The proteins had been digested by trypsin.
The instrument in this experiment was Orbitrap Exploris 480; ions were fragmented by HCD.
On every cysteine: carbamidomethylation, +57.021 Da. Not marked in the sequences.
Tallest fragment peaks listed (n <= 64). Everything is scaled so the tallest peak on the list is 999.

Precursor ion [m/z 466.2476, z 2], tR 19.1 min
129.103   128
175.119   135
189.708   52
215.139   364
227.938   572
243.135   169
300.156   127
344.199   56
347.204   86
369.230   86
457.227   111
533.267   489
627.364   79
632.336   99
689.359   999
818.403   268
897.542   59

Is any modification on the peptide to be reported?
No modifications to list.

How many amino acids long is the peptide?
9 residues.

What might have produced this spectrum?
LEGVGEATR (confident)

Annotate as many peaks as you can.
175.119: y1+, 215.139: a2+, 243.135: b2+, 300.156: b3+, 347.204: y3+, 533.267: y5+, 632.336: y6+, 689.359: y7+, 818.403: y8+

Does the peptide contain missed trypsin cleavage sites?
No missed cleavages.